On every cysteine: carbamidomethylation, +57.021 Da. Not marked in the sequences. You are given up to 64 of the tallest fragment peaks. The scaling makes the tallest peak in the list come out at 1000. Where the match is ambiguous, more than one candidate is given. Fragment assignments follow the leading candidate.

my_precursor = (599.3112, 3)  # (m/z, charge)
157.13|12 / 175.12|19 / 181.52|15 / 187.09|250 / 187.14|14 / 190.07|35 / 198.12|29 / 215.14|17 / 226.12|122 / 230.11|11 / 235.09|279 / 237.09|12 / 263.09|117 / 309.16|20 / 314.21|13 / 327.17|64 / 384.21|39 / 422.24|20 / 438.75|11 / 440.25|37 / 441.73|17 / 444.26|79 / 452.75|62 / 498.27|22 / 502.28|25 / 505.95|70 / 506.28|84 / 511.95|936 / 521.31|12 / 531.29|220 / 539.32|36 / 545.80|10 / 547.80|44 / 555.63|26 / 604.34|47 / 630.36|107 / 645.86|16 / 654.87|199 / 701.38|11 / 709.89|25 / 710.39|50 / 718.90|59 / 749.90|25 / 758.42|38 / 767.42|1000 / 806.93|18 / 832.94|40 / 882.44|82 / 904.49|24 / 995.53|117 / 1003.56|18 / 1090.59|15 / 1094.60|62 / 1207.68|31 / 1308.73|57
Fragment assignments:
m/z 175.12: y1
m/z 187.14: internal-TL-CO
m/z 198.12: internal-PQ-CO
m/z 215.14: internal-TL
m/z 226.12: internal-PQ
m/z 230.11: internal-QT
m/z 235.09: a2
m/z 263.09: b2
m/z 309.16: internal-PQT-H2O
m/z 314.21: internal-TLV
m/z 327.17: internal-PQT
m/z 384.21: y7++
m/z 440.25: internal-PQTL
m/z 441.73: y8++
m/z 444.26: y4
m/z 498.27: y9++
m/z 511.95: y14+++
m/z 531.29: y5
m/z 539.32: internal-PQTLV
m/z 547.80: y10++
m/z 555.63: y15+++
m/z 604.34: y11++
m/z 630.36: y6
m/z 645.86: y12-H2O++
m/z 654.87: y12++
m/z 709.89: y13-H2O++
m/z 710.39: y13-NH3++
m/z 718.90: y13++
m/z 758.42: y14-H2O++
m/z 767.42: y7
m/z 832.94: y15++
m/z 882.44: y8
m/z 995.53: y9
m/z 1094.60: y10
m/z 1207.68: y11
m/z 1308.73: y12
Top candidate: MMPQTLVLDHVSPATR (0.99)
Monoisotopic mass: 1794.9121 Da | Precursor mass error: -0.2 ppm | Share of listed intensity explained: 85% | Backbone bonds with an ion: 13 of 15 | Taxon: Chlamydomonas reinhardtii | Measured neutral mass: 1794.912 Da | Stretches of unproven order: P13-T15

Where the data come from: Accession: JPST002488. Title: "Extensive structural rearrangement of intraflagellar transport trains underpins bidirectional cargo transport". Sample source (organism): Chlamydomonas reinhardtii. Conditions of this sample: strain: CC-4422 (dhc1b-3, mt+); genotype: dhc1b-3 temperature-sensitive dynein-2 heavy chain mutant; material: cilia; treatment: 34 °C for 10 hours, in situ DSSO cross-linking; medium: Tris-acetate-phosphate (TAP); extract: DSSO cross-linked peptides, size exclusion chromatography fraction; fraction: SEC C4. The proteins underwent trypsin digestion. Instrument: Orbitrap Eclipse.